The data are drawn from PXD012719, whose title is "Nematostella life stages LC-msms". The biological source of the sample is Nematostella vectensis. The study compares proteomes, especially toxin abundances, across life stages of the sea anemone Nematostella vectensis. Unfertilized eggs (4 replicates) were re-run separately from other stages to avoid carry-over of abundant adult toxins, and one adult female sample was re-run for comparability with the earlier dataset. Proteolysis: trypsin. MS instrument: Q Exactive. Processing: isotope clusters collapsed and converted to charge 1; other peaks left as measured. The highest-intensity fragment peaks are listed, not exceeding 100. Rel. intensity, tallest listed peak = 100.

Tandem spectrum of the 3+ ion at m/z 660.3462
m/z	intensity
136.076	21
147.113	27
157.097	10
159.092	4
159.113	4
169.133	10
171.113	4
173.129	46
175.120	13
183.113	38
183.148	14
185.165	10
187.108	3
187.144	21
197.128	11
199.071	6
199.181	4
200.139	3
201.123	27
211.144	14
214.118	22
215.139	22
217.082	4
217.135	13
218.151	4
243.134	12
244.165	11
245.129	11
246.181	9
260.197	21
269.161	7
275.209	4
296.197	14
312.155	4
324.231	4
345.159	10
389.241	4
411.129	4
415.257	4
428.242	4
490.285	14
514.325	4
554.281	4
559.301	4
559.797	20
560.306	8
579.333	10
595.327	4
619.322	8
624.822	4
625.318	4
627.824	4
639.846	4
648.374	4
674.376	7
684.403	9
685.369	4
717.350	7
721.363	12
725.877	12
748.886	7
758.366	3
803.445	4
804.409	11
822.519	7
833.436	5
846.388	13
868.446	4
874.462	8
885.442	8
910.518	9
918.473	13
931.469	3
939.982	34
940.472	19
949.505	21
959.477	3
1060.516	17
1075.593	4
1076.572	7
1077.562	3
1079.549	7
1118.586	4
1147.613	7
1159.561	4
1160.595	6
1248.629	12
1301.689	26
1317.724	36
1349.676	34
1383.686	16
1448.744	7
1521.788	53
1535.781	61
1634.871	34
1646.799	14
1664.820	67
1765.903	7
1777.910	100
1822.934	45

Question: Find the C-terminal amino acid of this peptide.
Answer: K, lysine.

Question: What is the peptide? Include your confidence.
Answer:
- [+43.0058]-LGMLANFHAAHVGDNLKK (high)

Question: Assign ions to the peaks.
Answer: 147.113 -> y1, 157.097 -> b1, 214.118 -> b2, 275.209 -> y2, 345.159 -> b3, 595.327 -> y11^2+, 625.318 -> b6-18, 674.376 -> y6, 725.877 -> y13^2+, 874.462 -> y16-18^2+, 910.518 -> y8, 1521.788 -> y14, 1634.871 -> y15, 1765.903 -> y16, 1822.934 -> y17